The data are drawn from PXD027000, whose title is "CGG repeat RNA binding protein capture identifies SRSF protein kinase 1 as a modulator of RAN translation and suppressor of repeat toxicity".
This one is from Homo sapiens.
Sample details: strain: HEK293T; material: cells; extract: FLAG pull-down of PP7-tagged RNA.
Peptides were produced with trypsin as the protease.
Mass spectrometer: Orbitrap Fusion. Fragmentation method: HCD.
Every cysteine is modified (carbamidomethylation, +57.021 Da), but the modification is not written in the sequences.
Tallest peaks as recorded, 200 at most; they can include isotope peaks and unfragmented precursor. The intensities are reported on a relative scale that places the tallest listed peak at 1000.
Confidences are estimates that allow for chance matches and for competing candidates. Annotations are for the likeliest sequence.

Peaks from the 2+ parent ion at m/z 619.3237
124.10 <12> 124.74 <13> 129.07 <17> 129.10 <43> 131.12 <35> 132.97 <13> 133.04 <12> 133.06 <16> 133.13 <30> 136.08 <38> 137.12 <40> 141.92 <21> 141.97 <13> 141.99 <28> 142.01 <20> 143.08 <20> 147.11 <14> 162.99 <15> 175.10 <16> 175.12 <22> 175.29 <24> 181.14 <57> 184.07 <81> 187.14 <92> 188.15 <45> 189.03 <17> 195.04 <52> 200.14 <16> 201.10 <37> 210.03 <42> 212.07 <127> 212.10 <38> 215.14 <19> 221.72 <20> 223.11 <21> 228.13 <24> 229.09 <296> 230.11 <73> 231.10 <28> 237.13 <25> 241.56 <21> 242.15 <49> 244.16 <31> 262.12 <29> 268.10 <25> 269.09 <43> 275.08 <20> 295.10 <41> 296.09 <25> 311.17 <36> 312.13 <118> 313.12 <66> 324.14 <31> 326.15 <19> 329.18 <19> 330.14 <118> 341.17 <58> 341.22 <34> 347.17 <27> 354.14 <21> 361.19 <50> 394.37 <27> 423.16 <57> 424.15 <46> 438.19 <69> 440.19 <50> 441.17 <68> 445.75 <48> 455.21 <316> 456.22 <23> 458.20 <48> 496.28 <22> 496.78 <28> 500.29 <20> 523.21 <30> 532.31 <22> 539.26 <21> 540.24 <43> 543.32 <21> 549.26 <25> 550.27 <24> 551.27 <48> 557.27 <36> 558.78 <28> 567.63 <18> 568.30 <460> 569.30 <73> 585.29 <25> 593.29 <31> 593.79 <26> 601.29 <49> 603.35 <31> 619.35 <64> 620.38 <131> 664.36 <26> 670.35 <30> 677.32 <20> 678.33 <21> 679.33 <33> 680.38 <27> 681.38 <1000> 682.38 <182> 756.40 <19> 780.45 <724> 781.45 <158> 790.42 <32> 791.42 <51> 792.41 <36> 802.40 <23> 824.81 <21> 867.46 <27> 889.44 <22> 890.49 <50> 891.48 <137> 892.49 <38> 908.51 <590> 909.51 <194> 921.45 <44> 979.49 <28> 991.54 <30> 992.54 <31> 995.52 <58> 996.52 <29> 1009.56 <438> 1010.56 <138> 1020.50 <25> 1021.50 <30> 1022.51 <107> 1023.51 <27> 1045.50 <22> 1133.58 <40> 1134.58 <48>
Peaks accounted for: 133.04 [imm(C(cam))], 181.14 [y1], 200.14 [int. QV-28], 201.10 [a2], 212.07 [b2-17], 212.10 [int. TQ-18], 228.13 [int. QV], 229.09 [b2], 230.11 [int. TQ], 275.08 [int. NC], 311.17 [int. TQV-18], 312.13 [b3-18], 313.12 [b3-17], 324.14 [y2-17], 329.18 [int. TQV], 330.14 [b3], 341.17 [y2], 341.22 [int. QVL], 438.19 [y3-17], 440.19 [b4-18], 441.17 [b4-17], 455.21 [y3], 456.22 [y3 iso1], 458.20 [b4], 496.28 [y8-18^2], 496.78 [y8-18^2 iso1], 539.26 [b5-18], 540.24 [b5-17], 551.27 [y4-17], 557.27 [b5], 568.30 [y4], 569.30 [y4 iso1], 664.36 [y5-17], 670.35 [b6], 681.38 [y5], 682.38 [y5 iso1], 780.45 [y6], 781.45 [y6 iso1], 891.48 [y7-17], 892.49 [y7-17 iso1], 908.51 [y7], 909.51 [y7 iso1], 991.54 [y8-18], 992.54 [y8-17], 1009.56 [y8], 1010.56 [y8 iso1]
Best match: NNTQVLINCR(+6)
Confidence: 0.99
Mods: a heavy SILAC label on R10; Elemental formula: C43[13C]6H86N18O17S; Calculated monoisotopic mass: 1236.6340 Da; Precursor error: -1.0 ppm; Species: Homo sapiens; Neutral mass: 1236.633 Da; Order not fixed by the main ion series: none